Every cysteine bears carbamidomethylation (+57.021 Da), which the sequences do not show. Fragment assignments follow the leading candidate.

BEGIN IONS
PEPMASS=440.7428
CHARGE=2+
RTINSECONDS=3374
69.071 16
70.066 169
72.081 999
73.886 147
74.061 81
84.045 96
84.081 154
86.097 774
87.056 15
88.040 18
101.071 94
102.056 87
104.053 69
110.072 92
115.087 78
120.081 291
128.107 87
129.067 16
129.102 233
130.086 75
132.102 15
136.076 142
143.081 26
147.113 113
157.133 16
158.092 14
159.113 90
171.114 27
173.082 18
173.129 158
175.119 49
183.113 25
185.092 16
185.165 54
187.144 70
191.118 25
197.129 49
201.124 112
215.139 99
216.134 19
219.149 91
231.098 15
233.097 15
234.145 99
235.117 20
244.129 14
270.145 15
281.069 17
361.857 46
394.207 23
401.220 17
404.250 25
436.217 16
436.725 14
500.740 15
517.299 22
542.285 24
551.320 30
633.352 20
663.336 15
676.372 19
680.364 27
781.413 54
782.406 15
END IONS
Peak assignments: 147.113 is y1 | 234.145 is y2 | 404.250 is y4 | 551.320 is y5 | 680.364 is y6 | 781.413 is y7 | 201.124 is b2 | 129.102 is y1-H2O | 130.086 is y1-NH3 | 216.134 is y2-H2O | 663.336 is y6-NH3 | 183.113 is b2-H2O | 173.129 is a2 | 171.114 is GI internal | 231.098 is TE internal | 72.081 is imm(V) | 74.061 is imm(T) | 84.045 is imm(E-H2O) | 84.081 is imm(K-NH3) | 86.097 is imm(L/I) | 102.056 is imm(E) | 120.081 is imm(F)
Proposed sequence: VTEFGISK
Confidence: very strong
Chemical formula: C40H65N9O13
Theoretical neutral mass: 879.4702 Da
Precursor error: +1.0 ppm
Bonds covered: 6 of 7
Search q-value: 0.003
Protein match: Glucose-6-phosphate isomerase (NEMVEDRAFT_v1g189712, A7SGU1)
Protein positions: 253-260
Taxon: Nematostella vectensis
Observed mass: 879.471 Da
Order not fixed by the main ion series: G5-I6

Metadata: The material is from Nematostella vectensis. The proteins had been digested by trypsin. Precursors were fragmented using HCD; instrument: Q Exactive.